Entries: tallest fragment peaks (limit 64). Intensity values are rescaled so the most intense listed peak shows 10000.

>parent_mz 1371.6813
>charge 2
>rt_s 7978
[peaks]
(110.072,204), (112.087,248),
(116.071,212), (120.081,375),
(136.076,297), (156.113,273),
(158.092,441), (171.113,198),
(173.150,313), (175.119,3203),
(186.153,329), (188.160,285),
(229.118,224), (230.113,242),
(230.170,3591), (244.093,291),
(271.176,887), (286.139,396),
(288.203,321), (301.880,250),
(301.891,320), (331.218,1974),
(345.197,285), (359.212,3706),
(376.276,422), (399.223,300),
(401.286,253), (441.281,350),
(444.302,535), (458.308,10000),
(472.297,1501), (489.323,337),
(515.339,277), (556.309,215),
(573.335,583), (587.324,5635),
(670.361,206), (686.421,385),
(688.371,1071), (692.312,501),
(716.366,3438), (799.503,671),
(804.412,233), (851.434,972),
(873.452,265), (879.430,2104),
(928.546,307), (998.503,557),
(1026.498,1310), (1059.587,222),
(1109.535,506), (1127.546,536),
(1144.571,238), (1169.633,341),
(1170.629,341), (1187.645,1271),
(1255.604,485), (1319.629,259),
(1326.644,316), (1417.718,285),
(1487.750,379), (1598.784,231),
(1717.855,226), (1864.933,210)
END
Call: [TMT6plex]-ELDEYFTQANDQMEIIDGLIR (99%)
Elemental formula: C117[13C]4H189N28[15N]O41S; Theoretical neutral mass: 2741.3421 Da; Bond coverage: 19 of 20; Residues the ladder does not order: N10-D11
Fragment ions: Imm-R-NH3 at 112.087; Imm-F at 120.081; Imm-Y at 136.076; y1-NH3 at 158.092; int(GL) at 171.113; y1 at 175.119; int(LD) at 229.118; int(TQ) at 230.113; cleaved tag at 230.170; int(DQ) at 244.093; y2-NH3 at 271.176; int(IDG) at 286.139; y2 at 288.203; a1 at 331.218; b1 at 359.212; int(IIDG) at 399.223; y3 at 401.286; y4-NH3 at 441.281; a2 at 444.302; y4 at 458.308; b2 at 472.297; y5-NH3 at 556.309; y5 at 573.335; b3 at 587.324; y6 at 686.421; a4 at 688.371; b4 at 716.366; y7 at 799.503; a5 at 851.434; b5 at 879.430; y8 at 928.546; a6 at 998.503; b6 at 1026.498; y9 at 1059.587; b7-H2O at 1109.535; b7 at 1127.546; y10-H2O at 1169.633; y10-NH3 at 1170.629; y10 at 1187.645; b8 at 1255.604; b9 at 1326.644; y13 at 1487.750; y14-NH3 at 1598.784

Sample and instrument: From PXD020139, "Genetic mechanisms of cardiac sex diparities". Sample origin: Mus musculus. The sample: material: heart; mixed conditions: sexes and strains or genotypes in one TMT set; fraction: 3. Peptides were generated by digestion with trypsin. Fragmentation was carried out by HCD, with Q Exactive HF as the instrument.